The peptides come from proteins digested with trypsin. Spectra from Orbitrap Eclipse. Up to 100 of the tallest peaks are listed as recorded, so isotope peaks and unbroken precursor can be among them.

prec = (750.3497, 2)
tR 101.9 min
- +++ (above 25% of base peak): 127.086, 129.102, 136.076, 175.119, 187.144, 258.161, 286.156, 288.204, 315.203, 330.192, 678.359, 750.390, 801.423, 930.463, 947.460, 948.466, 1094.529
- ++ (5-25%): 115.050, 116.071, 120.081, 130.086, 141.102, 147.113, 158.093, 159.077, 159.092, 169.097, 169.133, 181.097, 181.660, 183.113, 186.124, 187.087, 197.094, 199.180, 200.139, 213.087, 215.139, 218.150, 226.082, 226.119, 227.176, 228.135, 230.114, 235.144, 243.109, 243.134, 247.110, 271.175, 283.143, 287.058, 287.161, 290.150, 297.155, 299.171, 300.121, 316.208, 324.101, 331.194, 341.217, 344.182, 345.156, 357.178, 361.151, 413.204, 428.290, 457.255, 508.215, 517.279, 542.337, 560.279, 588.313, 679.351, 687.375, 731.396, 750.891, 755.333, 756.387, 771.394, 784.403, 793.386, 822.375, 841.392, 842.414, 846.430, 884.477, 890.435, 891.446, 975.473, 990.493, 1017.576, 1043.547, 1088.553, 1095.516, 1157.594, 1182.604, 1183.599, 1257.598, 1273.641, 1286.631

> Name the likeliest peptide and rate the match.
GGQYFGPDGFGEIR
Confidence: confident, 99%

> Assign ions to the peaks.
175.119 -> y1, 288.204 -> y2, 678.359 -> y6, 793.386 -> y7, 890.435 -> y8, 947.460 -> y9, 1094.529 -> y10, 1257.598 -> y11, 115.050 -> b2, 243.109 -> b3, 158.093 -> y1-NH3, 271.175 -> y2-NH3, 226.082 -> b3-NH3, 120.081 -> immonium F, 136.076 -> immonium Y, 891.446 -> y8 M+1, 948.466 -> y9 M+1
Probable second peptide in the scan: TLENLENVANDIR (2+, m/z 750.89): 215.139 -> b2, 344.182 -> b3, 588.313 -> y5, 687.375 -> y6, 801.423 -> y7, 930.463 -> y8, 1043.547 -> y9, 1157.594 -> y10, 1286.631 -> y11